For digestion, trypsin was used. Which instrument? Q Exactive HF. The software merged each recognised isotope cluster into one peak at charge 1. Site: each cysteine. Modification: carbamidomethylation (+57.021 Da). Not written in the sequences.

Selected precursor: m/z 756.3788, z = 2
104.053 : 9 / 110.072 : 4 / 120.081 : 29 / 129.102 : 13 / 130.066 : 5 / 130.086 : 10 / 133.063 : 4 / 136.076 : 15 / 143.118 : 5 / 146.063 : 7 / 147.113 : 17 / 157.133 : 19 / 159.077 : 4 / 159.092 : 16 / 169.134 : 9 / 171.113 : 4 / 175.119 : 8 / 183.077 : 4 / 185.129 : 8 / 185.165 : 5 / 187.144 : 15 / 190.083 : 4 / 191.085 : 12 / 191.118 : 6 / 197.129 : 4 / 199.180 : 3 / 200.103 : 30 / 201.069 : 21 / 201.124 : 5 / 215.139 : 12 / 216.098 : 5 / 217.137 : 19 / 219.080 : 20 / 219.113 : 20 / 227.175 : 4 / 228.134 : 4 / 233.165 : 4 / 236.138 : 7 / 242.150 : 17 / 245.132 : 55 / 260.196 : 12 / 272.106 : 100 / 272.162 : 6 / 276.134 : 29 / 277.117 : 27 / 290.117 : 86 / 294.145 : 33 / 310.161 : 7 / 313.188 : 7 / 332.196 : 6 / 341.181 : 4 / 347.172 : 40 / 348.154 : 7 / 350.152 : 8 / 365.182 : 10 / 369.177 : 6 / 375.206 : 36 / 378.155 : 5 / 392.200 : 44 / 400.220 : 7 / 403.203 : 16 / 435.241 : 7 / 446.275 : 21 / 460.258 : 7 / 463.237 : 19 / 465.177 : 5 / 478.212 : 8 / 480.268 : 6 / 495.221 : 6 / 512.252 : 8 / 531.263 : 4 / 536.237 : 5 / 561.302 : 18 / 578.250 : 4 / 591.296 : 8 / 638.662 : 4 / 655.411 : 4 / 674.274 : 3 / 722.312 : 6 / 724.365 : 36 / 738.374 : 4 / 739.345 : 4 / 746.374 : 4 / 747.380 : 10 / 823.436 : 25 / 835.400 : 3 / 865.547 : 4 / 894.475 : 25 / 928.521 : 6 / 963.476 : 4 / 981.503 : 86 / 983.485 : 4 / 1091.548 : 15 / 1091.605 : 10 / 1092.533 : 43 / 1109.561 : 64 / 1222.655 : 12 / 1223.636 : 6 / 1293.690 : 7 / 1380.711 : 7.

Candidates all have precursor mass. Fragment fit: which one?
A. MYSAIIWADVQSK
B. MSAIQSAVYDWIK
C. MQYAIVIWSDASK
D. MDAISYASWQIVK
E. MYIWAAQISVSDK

Choose B, MSAIQSAVYDWIK. The counts of b and y ions that match are 2 for A, 16 for B, 3 for C, 2 for D and 2 for E.

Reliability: near certain, 99%
Ion assignments: 147.11 is y1, 260.20 is y2, 446.28 is y3, 561.30 is y4, 724.37 is y5, 823.44 is y6, 894.48 is y7, 981.50 is y8, 1109.56 is y9, 1222.66 is y10, 1293.69 is y11, 1380.71 is y12, 219.08 is b2, 290.12 is b3, 403.20 is b4, 531.26 is b5, 129.10 is y1-H2O, 130.09 is y1-NH3, 1091.55 is y9-H2O, 1092.53 is y9-NH3, 201.07 is b2-H2O, 272.11 is b3-H2O, 191.09 is a2, 375.21 is a4, 747.38 is precursor-H2O 2+, 143.12 is internal AV-CO, 157.13 is internal AI-CO, 159.08 is internal SA, 171.11 is internal AV, 185.13 is internal AI, 216.10 is internal QS, 242.15 is internal IQ, 272.16 is internal SAI, 313.19 is internal AIQ, 400.22 is internal SAIQ, 465.18 is internal YDW, 104.05 is imm M, 136.08 is imm Y, 159.09 is imm W